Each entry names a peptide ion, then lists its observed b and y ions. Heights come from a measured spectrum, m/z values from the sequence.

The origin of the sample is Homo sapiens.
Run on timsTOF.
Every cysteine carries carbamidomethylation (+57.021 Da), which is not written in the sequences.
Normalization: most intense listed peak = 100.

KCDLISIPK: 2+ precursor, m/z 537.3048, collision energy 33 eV
244.166: 98 y2, 404.160: 100 b3, 444.282: 59 y4, 517.244: 24 b4, 557.366: 69 y5
630.328: 48 b5, 717.360: 69 b6, 785.477: 88 y7, 830.444: 54 b7, 945.507: 55 y8

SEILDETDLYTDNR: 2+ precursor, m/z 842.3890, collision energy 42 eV
217.082: 80 b2, 289.162: 44 y2, 330.166: 54 b3, 505.237: 73 y4, 558.277: 52 b5
668.300: 45 y5, 687.320: 32 b6, 781.384: 100 y6, 896.411: 40 y7, 903.394: 42 b8
997.458: 46 y8, 1126.501: 35 y9, 1241.528: 22 y10, 1354.612: 56 y11

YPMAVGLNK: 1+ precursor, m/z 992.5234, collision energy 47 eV
431.261: 69 y4, 463.201: 37 b4, 562.269: 100 b5, 829.460: 37 y8, 846.418: 80 b8

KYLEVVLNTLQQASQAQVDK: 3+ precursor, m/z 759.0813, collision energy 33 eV
361.208: 62 y3, 388.201: 67 y7²⁺, 405.250: 65 b3, 487.749: 92 y9²⁺, 489.267: 48 y4
530.805: 66 b9²⁺, 534.292: 39 b4, 551.778: 80 y10²⁺, 560.304: 100 y5, 587.348: 60 b10²⁺
608.320: 69 y11²⁺, 633.361: 19 b5, 651.377: 72 b11²⁺, 658.844: 32 y12²⁺, 688.362: 41 y6
715.406: 45 b12²⁺, 715.865: 40 y13²⁺, 732.429: 92 b6, 750.925: 38 b13²⁺, 775.394: 77 y7
794.441: 48 b14²⁺, 845.513: 32 b7, 846.432: 43 y8, 959.556: 6 b8, 974.490: 44 y9
1007.552: 69 b18²⁺, 1060.604: 95 b9, 1102.549: 53 y10, 1173.688: 28 b10, 1215.633: 94 y11
1316.680: 32 y12, 1429.805: 42 b12, 1500.842: 28 b13

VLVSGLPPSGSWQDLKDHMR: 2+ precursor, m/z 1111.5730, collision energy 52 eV
443.218: 69 y3, 456.282: 47 b5, 558.245: 100 y4, 569.366: 79 b6, 850.503: 87 b9
1536.806: 44 b15

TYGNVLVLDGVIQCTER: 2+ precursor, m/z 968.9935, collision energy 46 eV
322.140: 33 b3, 436.183: 100 b4, 535.251: 5 b5, 565.240: 37 y4, 648.335: 21 b6
693.298: 43 y5, 747.404: 24 b7, 806.383: 10 y6, 860.488: 44 b8, 962.472: 24 y8
1032.536: 16 b10, 1077.499: 17 y9, 1190.583: 46 y10, 1289.652: 5 y11, 1532.778: 22 b14

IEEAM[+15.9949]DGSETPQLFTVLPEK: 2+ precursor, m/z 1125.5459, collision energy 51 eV
373.208: 94 y3, 443.214: 100 b4, 486.292: 53 y4, 585.361: 92 y5, 590.249: 42 b5
686.408: 73 y6, 833.477: 24 y7, 849.329: 9 b8, 946.561: 56 y8, 978.372: 36 b9
1079.420: 32 b10, 1272.720: 27 y11

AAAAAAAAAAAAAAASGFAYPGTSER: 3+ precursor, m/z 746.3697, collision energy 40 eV
285.156: 16 b4, 323.661: 58 y6²⁺, 356.193: 100 b5, 427.230: 59 b6, 492.241: 30 y4
498.267: 57 b7, 549.263: 39 y5, 569.304: 55 b8, 640.341: 39 b9, 646.315: 85 y6
657.310: 18 y13²⁺, 711.378: 39 b10, 782.416: 13 b11, 809.379: 22 y7, 853.453: 32 b12
880.416: 70 y8, 924.490: 51 b13, 995.527: 68 b14, 1027.484: 39 y9, 1084.506: 25 y10
1171.538: 18 y11, 1210.617: 34 b17, 1242.575: 53 y12

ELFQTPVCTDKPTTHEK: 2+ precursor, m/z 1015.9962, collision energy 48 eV
390.202: 35 b3, 619.309: 100 b5, 712.362: 37 y6, 840.457: 78 y7, 975.460: 54 b8
1412.684: 100 y12

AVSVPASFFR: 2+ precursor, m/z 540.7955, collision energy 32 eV
258.145: 89 b3, 525.303: 100 b6, 612.335: 66 b7, 627.325: 74 y5, 724.378: 16 y6
823.446: 58 y7, 910.478: 63 y8